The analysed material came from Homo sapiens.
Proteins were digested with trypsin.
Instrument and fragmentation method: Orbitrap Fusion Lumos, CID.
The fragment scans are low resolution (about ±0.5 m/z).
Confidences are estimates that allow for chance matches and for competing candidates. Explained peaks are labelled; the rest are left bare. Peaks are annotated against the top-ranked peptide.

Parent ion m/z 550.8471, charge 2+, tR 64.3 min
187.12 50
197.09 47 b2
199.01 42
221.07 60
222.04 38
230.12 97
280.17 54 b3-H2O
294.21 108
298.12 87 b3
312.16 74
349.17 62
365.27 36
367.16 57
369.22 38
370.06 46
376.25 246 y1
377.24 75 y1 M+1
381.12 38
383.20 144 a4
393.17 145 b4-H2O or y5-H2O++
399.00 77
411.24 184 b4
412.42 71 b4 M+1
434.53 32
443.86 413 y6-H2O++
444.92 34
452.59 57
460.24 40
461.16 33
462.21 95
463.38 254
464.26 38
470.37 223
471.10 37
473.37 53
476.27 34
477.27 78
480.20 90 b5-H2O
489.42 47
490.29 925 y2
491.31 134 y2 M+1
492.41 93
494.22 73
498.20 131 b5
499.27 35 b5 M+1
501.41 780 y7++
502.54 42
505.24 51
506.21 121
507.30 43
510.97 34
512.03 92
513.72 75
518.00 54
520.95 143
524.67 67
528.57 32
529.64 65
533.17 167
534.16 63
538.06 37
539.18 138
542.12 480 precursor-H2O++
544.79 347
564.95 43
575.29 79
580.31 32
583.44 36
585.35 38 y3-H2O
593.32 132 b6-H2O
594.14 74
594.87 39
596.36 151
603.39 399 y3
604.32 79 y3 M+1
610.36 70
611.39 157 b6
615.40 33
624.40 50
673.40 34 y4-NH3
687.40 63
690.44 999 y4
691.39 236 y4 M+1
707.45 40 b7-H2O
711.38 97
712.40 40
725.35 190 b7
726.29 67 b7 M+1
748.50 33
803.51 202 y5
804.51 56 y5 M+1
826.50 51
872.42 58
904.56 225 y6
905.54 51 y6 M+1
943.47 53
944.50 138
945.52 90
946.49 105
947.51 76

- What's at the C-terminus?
  The residue is lysine (K).

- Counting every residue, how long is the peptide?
  Length: 8 residues.

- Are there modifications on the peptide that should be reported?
  Yes. Mods: a TMT 6/10/11-plex tag on K8.

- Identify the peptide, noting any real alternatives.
  VPTISINK[+229.1629], probability 99%

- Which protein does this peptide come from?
  Adenylyl cyclase-associated protein 1 (CAP1, Q01518), residues 405 to 412 (not unique: other genes encoding it, 1).

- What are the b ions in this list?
  b2, b3, b4, b5, b6 and b7.

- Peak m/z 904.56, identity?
  The annotation at m/z 904.56 is y6, which stands for the last 6 residues (TISINK), charge 1+.